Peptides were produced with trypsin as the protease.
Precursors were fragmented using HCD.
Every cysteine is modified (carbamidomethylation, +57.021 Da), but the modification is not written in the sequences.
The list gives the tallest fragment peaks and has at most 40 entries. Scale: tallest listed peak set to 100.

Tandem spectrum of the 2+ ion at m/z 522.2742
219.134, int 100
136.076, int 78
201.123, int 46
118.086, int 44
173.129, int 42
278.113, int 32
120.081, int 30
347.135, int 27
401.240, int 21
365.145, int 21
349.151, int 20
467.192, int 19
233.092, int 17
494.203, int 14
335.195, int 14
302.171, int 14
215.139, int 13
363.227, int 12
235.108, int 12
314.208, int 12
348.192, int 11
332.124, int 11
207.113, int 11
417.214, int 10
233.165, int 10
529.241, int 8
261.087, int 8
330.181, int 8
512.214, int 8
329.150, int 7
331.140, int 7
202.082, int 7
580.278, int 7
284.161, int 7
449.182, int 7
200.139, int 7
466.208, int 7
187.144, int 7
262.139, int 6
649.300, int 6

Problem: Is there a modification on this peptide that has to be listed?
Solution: Modifications to report: none.

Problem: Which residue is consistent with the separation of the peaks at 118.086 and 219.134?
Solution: The match is threonine (T): gap 101.048, residue mass 101.048.

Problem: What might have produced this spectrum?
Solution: YNSFISLTV, probability 99%

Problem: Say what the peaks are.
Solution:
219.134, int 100 y2
136.076, int 78 immonium Y
201.123, int 46 y2-H2O
118.086, int 44 y1
173.129, int 42 ?
278.113, int 32 b2
120.081, int 30 immonium F
347.135, int 27 b3-H2O
401.240, int 21 y4-H2O
365.145, int 21 b3
349.151, int 20 internal NSF
467.192, int 19 ?
233.092, int 17 ?
494.203, int 14 b4-H2O
335.195, int 14 ?
302.171, int 14 internal SLT
215.139, int 13 internal LT
363.227, int 12 ?
235.108, int 12 internal SF
314.208, int 12 y3-H2O
348.192, int 11 internal SFI
332.124, int 11 ?
207.113, int 11 internal SF-CO
417.214, int 10 ?
233.165, int 10 ?
529.241, int 8 ?
261.087, int 8 b2-NH3
330.181, int 8 internal SFI-H2O
512.214, int 8 b4
329.150, int 7 ?
331.140, int 7 internal NSF-H2O
202.082, int 7 internal NS
580.278, int 7 ?
284.161, int 7 internal SLT-H2O
449.182, int 7 ?
200.139, int 7 ?
466.208, int 7 ?
187.144, int 7 internal LT-CO
262.139, int 6 ?
649.300, int 6 ?

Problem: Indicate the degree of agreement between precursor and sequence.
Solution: The error is +0.3 ppm relative to the theoretical m/z of 522.2740.

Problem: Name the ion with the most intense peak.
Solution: That peak, m/z 219.134, is y2: the last 2 residues (TV), charge 1+.